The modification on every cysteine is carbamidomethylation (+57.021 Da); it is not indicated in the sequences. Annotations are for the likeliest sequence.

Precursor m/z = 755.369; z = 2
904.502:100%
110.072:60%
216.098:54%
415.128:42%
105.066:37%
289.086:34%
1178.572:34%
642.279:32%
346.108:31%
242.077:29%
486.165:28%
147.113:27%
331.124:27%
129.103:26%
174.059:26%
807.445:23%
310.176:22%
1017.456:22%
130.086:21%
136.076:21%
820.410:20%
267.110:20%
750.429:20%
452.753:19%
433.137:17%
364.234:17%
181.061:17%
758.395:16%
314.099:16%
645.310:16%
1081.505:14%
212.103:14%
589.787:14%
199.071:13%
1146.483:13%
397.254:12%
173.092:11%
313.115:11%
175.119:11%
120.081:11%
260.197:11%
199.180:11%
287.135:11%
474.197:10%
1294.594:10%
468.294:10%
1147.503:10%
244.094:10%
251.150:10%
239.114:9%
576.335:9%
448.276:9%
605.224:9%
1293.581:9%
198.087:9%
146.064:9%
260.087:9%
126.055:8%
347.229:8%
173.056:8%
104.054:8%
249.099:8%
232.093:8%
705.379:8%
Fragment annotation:
  147.113 y1 +K
  310.176 y2 +Y
  1017.456 y9
  1146.483 y10 +E
  642.279 y11^2 +H
  364.234 b3 +IIH
  129.103 y1-H2O
  130.086 y1-NH3
  199.180 a2
  110.072 imm. H
  120.081 imm. F
  136.076 imm. Y
Plausible peptides:
* IIHESGFTAEDYK | 0.90
Theoretical neutral mass: 1508.7147 Da | Matched intensity: 23% | Residues the ladder does not order: S5-D11
Probably mixed in: SQDPNFDEQTSLK (2+, m/z 754.85): b2 216.098, y2 260.197, b3 331.124, y3 347.229, y4 448.276, y5 576.335, y6 705.379, y10 1178.572

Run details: Cleavage enzyme: trypsin. The fragmentation method was HCD.